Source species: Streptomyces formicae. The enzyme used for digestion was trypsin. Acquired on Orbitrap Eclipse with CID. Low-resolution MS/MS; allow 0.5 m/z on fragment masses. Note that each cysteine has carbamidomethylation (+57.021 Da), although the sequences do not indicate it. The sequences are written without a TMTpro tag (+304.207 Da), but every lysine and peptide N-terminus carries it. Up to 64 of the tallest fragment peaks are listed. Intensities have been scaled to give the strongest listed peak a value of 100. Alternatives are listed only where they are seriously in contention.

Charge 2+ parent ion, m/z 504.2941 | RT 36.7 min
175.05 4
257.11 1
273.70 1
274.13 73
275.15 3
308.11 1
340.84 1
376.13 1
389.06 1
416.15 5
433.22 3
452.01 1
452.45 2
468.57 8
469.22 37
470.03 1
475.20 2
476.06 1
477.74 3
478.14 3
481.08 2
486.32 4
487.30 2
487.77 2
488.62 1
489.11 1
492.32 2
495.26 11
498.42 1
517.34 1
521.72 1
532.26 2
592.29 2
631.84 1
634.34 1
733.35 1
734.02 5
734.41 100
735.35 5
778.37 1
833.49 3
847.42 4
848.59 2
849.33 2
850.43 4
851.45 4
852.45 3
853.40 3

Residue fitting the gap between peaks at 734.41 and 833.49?
They sit 99.08 apart, and that matches valine (V) (residue mass 99.07).

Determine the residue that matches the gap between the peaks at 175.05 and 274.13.
The spacing of 99.08 matches valine (V), whose residue mass is 99.07.

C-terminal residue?
It is arginine (R).

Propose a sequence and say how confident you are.
AGVSDVR - secure, 99%

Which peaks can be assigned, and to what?
y1 at 175.05, y2 at 274.13, b2 at 433.22, precursor-H2O++ at 495.26, b5 at 734.41, b5 isotope at 735.35, b6 at 833.49

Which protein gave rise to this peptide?
Putative DNA-binding protein (KY5_4229c, A0A291QCM6), residues 51 to 57.